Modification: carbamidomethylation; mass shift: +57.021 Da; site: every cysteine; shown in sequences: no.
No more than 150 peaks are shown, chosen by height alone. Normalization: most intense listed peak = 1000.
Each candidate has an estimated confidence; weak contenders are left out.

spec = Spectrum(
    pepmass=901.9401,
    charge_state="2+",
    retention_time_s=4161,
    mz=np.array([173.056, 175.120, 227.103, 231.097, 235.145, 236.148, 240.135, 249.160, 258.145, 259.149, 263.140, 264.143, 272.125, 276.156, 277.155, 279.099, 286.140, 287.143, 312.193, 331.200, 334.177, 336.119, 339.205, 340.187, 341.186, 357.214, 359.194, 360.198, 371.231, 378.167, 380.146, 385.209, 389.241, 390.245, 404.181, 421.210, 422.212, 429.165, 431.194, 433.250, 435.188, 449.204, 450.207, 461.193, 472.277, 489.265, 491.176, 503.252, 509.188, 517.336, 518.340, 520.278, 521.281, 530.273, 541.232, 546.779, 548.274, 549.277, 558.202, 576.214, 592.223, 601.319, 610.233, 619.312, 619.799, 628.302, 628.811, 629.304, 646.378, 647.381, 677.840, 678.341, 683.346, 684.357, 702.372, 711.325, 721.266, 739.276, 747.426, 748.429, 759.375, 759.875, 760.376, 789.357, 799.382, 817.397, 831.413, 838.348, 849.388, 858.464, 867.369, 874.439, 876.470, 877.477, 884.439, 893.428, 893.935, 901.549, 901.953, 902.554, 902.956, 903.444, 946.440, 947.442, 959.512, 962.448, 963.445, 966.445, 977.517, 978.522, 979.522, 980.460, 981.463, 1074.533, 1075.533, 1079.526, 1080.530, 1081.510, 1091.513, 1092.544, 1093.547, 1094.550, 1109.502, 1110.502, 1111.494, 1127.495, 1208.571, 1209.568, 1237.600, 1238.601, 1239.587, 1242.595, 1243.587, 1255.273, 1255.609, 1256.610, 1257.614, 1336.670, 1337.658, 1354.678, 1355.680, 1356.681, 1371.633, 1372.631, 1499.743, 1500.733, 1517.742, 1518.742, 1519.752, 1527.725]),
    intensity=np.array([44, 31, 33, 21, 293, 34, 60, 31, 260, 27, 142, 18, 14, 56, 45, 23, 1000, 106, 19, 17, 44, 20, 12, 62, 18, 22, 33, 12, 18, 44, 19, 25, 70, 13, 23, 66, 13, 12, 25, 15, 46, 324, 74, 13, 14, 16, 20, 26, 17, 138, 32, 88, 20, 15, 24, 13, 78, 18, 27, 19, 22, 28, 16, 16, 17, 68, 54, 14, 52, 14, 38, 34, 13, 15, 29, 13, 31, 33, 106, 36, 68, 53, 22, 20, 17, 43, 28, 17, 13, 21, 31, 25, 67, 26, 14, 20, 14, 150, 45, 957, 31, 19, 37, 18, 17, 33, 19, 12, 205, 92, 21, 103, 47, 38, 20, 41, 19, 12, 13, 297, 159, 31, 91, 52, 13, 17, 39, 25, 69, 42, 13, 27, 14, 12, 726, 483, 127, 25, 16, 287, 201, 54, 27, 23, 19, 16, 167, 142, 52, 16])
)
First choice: DGIYVYDTETEKLEK (99%)
Modifications: none
Formula: C80H123N17O30
Calculated mass: 1801.8622 Da
Intensity explained: 71%
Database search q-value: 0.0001
Order taken from the database: D1-G2, E14-K15
Peak identities:
- b2, 173.056
- internal TE, 231.097
- internal YV-28, 235.145
- internal YV-28 M+1, 236.148
- internal IY-28, 249.160
- a3, 258.145
- a3 M+1, 259.149
- internal YV, 263.140
- internal YV M+1, 264.143
- y2, 276.156
- internal IY, 277.155
- internal YD, 279.099
- b3, 286.140
- b3 M+1, 287.143
- internal GIY, 334.177
- internal TEK, 359.194
- internal TEK M+1, 360.198
- y3-18, 371.231
- internal VYD, 378.167
- internal YDT, 380.146
- y3, 389.241
- y3 M+1, 390.245
- a4, 421.210
- a4 M+1, 422.212
- b4-18, 431.194
- b4, 449.204
- b4 M+1, 450.207
- internal TETE, 461.193
- internal TEKL, 472.277
- y8^2+, 489.265
- internal YDTE, 509.188
- y4, 517.336
- y4 M+1, 518.340
- a5, 520.278
- a5 M+1, 521.281
- internal YVYD, 541.232
- y9^2+, 546.779
- b5, 548.274
- b5 M+1, 549.277
- y10-17^2+, 619.799
- y10^2+, 628.302
- y5, 646.378
- y5 M+1, 647.381
- y11^2+, 677.840
- y11^2+ M+1, 678.341
- y6, 747.426
- y6 M+1, 748.429
- y12^2+, 759.375
- y12^2+ M+1, 759.875
- y12^2+ M+2, 760.376
- y7-18, 858.464
- y7, 876.470
- y7 M+1, 877.477
- prec-17^2+, 893.428
- prec-17^2+ M+1, 893.935
- y8-18, 959.512
- y8, 977.517
- y8 M+1, 978.522
- y8 M+2, 979.522
- y9-18, 1074.533
- y9-18 M+1, 1075.533
- y9, 1092.544
- y9 M+1, 1093.547
- y9 M+2, 1094.550
- y10-18, 1237.600
- y10-18 M+1, 1238.601
- y10, 1255.609
- y10 M+1, 1256.610
- y10 M+2, 1257.614
- y11-18, 1336.670
- y11, 1354.678
- y11 M+1, 1355.680
- y11 M+2, 1356.681
- y12-18, 1499.743
- y12, 1517.742
- y12 M+1, 1518.742
- y12 M+2, 1519.752
- b13, 1527.725

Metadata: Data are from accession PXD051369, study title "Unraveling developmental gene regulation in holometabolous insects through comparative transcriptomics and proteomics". Species of origin: Bombyx mori. Digestion protease: trypsin. The mass spectrometer used was Orbitrap Exploris 480, with HCD as the fragmentation method.